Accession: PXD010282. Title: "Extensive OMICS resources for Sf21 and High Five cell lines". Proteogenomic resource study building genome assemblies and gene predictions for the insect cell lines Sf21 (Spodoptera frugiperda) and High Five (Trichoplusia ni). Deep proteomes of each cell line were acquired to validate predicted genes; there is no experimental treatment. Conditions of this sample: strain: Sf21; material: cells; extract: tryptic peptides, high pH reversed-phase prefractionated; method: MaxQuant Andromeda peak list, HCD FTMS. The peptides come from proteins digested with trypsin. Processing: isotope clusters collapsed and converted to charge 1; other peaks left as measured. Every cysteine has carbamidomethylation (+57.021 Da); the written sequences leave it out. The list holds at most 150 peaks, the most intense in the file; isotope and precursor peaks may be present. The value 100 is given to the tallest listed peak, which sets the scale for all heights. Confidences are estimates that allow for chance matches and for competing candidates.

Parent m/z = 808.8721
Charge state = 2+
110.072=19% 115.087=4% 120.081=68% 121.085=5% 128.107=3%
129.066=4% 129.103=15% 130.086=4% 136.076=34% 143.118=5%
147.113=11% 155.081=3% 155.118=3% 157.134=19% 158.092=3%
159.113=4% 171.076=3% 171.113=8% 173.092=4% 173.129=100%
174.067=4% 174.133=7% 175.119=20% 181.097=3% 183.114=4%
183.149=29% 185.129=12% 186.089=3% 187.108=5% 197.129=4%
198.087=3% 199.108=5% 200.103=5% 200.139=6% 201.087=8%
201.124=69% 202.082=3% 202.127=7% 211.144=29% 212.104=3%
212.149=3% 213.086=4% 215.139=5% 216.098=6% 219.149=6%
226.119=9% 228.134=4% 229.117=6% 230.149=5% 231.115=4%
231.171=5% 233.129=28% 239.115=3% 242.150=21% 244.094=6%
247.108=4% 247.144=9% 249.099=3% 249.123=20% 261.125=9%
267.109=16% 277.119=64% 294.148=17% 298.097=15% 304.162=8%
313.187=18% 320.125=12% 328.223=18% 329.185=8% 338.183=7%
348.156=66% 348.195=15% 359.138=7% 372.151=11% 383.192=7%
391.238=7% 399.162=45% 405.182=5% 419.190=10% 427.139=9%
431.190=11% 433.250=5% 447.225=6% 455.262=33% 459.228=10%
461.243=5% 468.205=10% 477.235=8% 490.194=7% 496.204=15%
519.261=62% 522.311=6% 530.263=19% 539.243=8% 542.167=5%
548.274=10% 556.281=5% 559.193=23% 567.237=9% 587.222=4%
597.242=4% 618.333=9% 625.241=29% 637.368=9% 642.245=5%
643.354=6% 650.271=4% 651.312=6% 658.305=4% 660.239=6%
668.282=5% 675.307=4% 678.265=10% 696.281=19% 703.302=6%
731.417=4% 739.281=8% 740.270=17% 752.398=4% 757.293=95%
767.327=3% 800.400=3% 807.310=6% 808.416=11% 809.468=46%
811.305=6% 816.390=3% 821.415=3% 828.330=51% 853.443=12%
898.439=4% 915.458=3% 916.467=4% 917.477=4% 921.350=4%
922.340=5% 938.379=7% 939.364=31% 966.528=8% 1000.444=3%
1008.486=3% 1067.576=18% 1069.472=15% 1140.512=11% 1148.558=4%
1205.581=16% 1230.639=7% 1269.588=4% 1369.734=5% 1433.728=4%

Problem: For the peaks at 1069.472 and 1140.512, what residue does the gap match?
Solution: The two peaks differ by 71.040; this matches alanine (A), residue mass 71.037.

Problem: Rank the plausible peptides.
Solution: TVFEALQAPTCHEN 99%

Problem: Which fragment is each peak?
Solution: 173.129 a2, 757.293 y6, 201.124 b2, 120.081 Imm-F, 348.156 internal-FEA, 828.330 y7, 399.162 y3, 939.364 y8-NH3, 625.241 internal-PTCHE, 559.193 y4, 530.263 b5-H2O, 110.072 Imm-H, 313.187 internal-ALQ, 740.270 y6-NH3, 348.195 b3, 1069.472 y9, 1140.512 y10, 548.274 b5, 459.228 b4-H2O, 427.139 internal-CHE, 477.235 b4, 739.281 y6-H2O, 938.379 y8-H2O, 174.133 a2 13C, 359.138 internal-PTC, 202.127 b2 13C, 244.094 y2-H2O, 811.305 y7-NH3, 447.225 internal-VFEA, 660.239 y5, 542.167 y4-NH3, 121.085 Imm-F 13C, 183.114 b2-H2O

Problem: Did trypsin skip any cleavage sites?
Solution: It has none.

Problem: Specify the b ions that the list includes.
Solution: b2, b3, b4 and b5.

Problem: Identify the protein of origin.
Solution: AP-2 complex subunit alpha (LOC118269191, A0A2H1V2Z5, Spodoptera frugiperda), residues 482 to 495 (not unique: other genes encoding it, 1).

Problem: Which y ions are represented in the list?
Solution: y3, y4, y5, y6, y7, y9 and y10.